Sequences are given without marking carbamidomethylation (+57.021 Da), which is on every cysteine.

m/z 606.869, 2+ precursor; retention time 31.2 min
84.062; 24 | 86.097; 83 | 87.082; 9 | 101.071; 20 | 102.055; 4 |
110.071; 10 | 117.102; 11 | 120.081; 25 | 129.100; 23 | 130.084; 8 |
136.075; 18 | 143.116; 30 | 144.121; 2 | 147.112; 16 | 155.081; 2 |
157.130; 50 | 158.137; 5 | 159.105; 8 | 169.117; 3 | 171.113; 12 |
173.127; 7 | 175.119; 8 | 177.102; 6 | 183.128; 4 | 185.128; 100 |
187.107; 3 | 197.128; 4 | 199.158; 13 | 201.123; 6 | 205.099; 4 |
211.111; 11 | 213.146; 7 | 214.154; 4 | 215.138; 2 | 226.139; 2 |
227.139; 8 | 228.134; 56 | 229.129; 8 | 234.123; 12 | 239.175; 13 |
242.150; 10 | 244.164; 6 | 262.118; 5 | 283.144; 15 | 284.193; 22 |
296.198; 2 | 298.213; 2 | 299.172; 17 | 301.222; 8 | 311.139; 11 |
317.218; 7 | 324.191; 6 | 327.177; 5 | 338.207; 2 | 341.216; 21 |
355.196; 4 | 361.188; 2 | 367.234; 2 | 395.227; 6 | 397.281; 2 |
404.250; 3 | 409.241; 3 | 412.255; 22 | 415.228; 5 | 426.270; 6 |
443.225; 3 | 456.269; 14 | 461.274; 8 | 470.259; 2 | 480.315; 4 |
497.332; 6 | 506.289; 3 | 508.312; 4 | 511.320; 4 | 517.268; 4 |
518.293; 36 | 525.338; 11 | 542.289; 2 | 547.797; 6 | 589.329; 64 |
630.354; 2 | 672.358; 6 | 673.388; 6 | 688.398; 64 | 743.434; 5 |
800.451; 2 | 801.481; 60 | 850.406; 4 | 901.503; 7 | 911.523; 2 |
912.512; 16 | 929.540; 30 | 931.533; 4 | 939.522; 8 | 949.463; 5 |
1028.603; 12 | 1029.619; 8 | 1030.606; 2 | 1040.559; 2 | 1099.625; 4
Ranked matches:
  LAVQLVAGGSGIK, high, 99%
PTMs: none
Elemental formula: C54H97N15O16
Backbone bonds with an ion: 10 of 12
Observed mass: 1211.723 Da
Fragment ions:
- y1, 147.11
- y3, 317.22
- y4, 404.25
- y5, 461.27
- y6, 518.29
- y7, 589.33
- y8, 688.40
- y9, 801.48
- y10, 929.54
- y11, 1028.60
- b2, 185.13
- b3, 284.19
- b4, 412.26
- b5, 525.34
- y10-H2O, 911.52
- y10-NH3, 912.51
- y10-H2O++, 456.27
- b4-NH3, 395.23
- b5-NH3, 508.31
- internal AV, 171.11
- internal QL-CO, 214.15
- internal VQ, 228.13
- internal QL, 242.15
- internal AVQ, 299.17
- internal VQL, 341.22
- immonium L/I, 86.10
- immonium Q, 101.07

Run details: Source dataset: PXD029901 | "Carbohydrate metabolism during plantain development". Sample source (organism): Musa AAB Group. Sample details: material: fruit pulp; extract: phenol extraction, ammonium acetate precipitation, tryptic digest. Protease: trypsin. MS instrument: Q Exactive.